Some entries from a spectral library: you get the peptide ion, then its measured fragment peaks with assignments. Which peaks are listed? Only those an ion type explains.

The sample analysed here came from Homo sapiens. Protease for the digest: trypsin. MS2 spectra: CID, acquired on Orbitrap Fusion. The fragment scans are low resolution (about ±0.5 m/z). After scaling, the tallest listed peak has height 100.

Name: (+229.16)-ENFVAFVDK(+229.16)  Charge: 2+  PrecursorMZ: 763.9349
1169.5 <9> <y8 isotope>
1168.6 <21> <y8>
1152.5 <12> <b8 isotope>
1151.6 <100> <b8>
1134.5 <4> <b8-NH3>
1054.5 <11> <y7>
1036.5 <19> <b7>
937.5 <23> <b6>
907.5 <21> <y6>
809.5 <4> <y5 isotope>
808.5 <43> <y5>
790.4 <31> <b5>
755.2 <30> <prec-H2O^2>
737.4 <25> <y4>
719.4 <38> <b4>
691.4 <7> <a4>
620.3 <27> <b3>
592.3 <12> <a3>
590.3 <16> <y3>
491.3 <17> <y2>
473.3 <11> <b2 or y2-H2O>
376.3 <77> <y1>
359.2 <13> <b1>
331.3 <6> <a1>
Match confidence: near certain